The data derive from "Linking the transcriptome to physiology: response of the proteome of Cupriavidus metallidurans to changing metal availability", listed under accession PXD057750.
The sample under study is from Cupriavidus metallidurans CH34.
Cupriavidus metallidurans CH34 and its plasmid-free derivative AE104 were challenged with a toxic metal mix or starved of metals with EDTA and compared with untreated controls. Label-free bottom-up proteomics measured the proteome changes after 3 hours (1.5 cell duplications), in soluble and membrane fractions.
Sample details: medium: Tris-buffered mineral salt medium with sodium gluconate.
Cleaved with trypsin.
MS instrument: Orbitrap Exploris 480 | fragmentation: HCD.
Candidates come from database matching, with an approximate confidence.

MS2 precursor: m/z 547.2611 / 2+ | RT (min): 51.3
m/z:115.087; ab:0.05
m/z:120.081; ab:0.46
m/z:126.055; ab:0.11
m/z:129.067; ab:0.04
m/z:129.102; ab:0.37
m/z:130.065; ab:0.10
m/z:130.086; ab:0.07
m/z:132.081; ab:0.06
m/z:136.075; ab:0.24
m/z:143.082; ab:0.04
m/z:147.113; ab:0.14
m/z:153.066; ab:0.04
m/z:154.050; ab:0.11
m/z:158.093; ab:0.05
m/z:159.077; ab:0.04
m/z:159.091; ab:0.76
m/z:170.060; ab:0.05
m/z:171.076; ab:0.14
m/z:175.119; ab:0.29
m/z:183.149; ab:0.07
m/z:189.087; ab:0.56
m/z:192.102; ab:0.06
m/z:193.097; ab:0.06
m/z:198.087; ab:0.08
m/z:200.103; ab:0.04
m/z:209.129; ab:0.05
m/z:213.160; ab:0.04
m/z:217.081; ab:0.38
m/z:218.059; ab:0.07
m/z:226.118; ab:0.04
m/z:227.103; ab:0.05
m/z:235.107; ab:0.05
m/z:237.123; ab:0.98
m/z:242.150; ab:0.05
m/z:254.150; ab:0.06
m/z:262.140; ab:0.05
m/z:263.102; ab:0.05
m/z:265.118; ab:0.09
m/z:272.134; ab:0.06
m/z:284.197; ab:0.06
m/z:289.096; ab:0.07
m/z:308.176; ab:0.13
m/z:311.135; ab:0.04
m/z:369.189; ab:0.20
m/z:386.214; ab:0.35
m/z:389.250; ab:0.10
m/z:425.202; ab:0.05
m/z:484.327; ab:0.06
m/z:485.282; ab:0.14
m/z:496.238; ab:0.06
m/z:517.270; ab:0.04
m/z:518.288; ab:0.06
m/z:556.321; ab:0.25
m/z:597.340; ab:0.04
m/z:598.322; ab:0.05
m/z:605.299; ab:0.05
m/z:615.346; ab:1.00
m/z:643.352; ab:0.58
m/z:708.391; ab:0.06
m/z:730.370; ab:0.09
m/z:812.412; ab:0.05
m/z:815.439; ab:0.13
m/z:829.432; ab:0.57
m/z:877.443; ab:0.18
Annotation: y5 615.346, a2 189.087, imm. F 120.081, b2 217.081, y1 175.119, y7 877.443, y5 2+ 308.176, y3 389.250, y6 730.370, y4 518.288, y1-NH3 158.093, y5-NH3 598.322, y5-H2O 597.340
Match: SEFDPETIR
ID confidence: firm
Elemental formula: C47H72N12O18
Calculated monoisotopic mass: 1092.5088 Da
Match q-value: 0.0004
Taxon: Cupriavidus metallidurans
Observed mass: 1092.508 Da
Order not fixed by the main ion series: S1-E2, T7-I8